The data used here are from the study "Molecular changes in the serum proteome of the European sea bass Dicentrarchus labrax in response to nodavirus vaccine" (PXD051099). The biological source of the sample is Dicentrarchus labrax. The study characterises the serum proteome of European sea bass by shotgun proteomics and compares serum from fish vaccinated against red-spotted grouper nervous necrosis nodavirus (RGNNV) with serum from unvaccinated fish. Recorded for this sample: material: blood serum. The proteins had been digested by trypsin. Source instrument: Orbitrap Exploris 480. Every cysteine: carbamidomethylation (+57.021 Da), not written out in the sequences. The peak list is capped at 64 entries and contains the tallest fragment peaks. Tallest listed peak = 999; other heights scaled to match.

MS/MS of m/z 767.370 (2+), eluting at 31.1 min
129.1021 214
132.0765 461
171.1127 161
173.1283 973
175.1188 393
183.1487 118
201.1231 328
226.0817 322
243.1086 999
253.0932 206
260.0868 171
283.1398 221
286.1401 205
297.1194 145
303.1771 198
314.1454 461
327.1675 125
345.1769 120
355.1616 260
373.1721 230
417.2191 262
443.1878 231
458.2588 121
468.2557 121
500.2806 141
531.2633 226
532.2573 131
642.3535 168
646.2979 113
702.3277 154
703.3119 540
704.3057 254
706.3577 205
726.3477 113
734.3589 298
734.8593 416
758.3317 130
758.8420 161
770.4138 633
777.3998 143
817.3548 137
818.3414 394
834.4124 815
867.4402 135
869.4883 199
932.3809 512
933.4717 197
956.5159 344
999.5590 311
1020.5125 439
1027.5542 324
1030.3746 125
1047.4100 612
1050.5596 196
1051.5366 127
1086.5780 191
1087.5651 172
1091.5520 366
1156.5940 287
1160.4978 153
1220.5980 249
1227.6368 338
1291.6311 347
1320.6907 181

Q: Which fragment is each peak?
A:
* 175.1188 = y1
* 706.3577 = y6
* 834.4124 = y8
* 1020.5125 = y10
* 1091.5520 = y11
* 1220.5980 = y12
* 1291.6311 = y13
* 243.1086 = b2
* 314.1454 = b3
* 443.1878 = b4
* 642.3535 = y6-CH4SO
* 770.4138 = y8-CH4SO
* 869.4883 = y9-CH4SO
* 956.5159 = y10-CH4SO
* 1027.5542 = y11-CH4SO
* 1156.5940 = y12-CH4SO
* 1227.6368 = y13-CH4SO
* 226.0817 = b2-NH3
* 297.1194 = b3-NH3
* 286.1401 = GEV internal

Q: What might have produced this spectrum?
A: NQAEASVGAGEVVM(ox)R
Probability correct: 0.99

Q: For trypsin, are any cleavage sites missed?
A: None.

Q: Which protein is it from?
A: Vitellogenin domain-containing protein (apobb.1, A0A8C4GX89), residues 1536 to 1550 (other genes whose proteins hold it: 1).

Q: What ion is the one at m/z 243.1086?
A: The peak at m/z 243.1086 belongs to b2, i.e. the first 2 residues (NQ), charge 1+.

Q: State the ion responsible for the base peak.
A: m/z 243.1086 is due to b2, that is, the first 2 residues (NQ), charge 1+.